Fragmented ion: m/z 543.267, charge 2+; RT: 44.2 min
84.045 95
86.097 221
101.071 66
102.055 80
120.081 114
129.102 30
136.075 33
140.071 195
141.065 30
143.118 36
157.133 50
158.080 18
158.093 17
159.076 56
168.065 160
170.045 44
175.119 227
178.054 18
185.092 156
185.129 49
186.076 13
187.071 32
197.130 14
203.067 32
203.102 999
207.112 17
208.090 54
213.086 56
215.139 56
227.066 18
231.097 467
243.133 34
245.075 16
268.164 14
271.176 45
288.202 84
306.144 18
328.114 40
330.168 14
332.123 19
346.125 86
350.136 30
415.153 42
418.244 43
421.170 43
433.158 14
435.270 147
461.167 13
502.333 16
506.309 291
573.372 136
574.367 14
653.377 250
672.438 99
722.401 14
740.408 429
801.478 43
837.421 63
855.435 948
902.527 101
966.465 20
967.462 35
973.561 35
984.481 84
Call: TEDSFAFLR (99%)
Mods: none; Explained intensity: 74%; Cleavages seen: 8 of 8; Protein's organism: Amycolatopsis mediterranei
Labelled peaks:
84.045 imm E-H2O
86.097 imm L/I
102.055 imm E
120.081 imm F
158.093 y1-NH3+
175.119 y1+
203.067 int. DS
203.102 a2+
213.086 b2-H2O+
227.066 int. ED-H2O
231.097 b2+
245.075 int. ED
271.176 y2-NH3+
288.202 y2+
306.144 int. SFA
328.114 b3-H2O+
332.123 int. DSF-H2O
346.125 b3+
350.136 int. DSF
418.244 y3-NH3+
421.170 int. DSFA
433.158 b4+
435.270 y3+
506.309 y4+
653.377 y5+
722.401 y6-H2O+
740.408 y6+
837.421 y7-H2O+
855.435 y7+
966.465 y8-H2O+
984.481 y8+
Looks chimeric with: LATEVATLLR, charge 2, m/z 543.83; its peaks: b2+ 185.129, y4+ 502.333, y5+ 573.372, y6+ 672.438, y7+ 801.478, y8+ 902.527, y9+ 973.561

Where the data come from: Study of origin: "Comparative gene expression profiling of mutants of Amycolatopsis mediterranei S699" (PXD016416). Species of origin: Amycolatopsis mediterranei S699. Sample conditions: material: cells. The digestion used trypsin. The instrument in this experiment was Q Exactive.